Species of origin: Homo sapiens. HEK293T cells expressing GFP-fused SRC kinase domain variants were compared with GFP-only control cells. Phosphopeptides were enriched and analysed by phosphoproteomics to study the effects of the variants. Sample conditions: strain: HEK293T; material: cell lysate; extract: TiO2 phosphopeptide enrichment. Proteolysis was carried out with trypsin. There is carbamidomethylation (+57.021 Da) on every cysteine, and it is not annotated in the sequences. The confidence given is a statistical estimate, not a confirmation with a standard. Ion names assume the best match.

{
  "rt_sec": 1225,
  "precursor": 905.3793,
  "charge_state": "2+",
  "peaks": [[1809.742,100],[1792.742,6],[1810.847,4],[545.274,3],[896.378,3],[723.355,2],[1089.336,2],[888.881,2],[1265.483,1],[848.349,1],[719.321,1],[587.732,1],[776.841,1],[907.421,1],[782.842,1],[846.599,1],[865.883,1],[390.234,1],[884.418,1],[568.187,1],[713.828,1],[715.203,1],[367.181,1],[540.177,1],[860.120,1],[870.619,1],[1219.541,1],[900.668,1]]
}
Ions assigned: y5 = 545.27 | b10 = 1265.48 | parent-H2O++ = 896.38 | parent = 1809.74
Possible peptides:
1. DHLQVENDAY(ph)PGTDR, 60%
2. another sequence or form, 40%
Measured neutral mass: 1808.744 Da